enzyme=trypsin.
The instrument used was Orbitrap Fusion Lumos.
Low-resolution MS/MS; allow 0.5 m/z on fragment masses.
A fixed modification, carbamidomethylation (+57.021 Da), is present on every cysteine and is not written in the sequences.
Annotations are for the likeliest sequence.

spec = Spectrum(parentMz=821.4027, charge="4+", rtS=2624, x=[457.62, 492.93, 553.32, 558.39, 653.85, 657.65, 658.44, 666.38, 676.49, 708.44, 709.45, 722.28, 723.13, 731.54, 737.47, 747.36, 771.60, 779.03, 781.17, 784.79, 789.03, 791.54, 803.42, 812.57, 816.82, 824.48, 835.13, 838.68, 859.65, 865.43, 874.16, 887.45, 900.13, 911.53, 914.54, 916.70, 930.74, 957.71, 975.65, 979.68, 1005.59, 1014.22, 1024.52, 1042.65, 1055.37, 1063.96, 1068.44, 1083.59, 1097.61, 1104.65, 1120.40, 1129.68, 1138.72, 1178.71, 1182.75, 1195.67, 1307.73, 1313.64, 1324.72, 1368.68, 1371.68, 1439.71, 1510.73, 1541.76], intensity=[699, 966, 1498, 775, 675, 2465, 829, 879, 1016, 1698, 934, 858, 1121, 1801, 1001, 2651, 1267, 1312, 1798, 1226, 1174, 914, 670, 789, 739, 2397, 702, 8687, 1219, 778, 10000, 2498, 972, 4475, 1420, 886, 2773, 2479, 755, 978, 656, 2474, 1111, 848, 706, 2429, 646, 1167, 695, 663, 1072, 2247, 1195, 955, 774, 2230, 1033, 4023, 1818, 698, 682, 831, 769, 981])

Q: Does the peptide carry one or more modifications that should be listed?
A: No, there is none to report.

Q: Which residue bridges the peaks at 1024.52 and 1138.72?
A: The gap is 114.20, which matches asparagine (N), residue mass 114.04.

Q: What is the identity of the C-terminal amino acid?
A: It is lysine (K).

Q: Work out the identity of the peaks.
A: 553.32 is y5; 666.38 is y6; 737.47 is y7; 824.48 is y8; 911.53 is y9; 1024.52 is y10; 1138.72 is y11; 1195.67 is y12; 1324.72 is y13; 731.54 is b13^2+; 781.17 is b14^2+; 838.68 is b15^2+; 874.16 is b16^2+; 930.74 is b17^2+; 791.54 is b22^3+; 1307.73 is y13-17

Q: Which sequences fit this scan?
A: VHAAAEDRTFESFVDAIVEGNLSSAIYGDAK, probability 0.99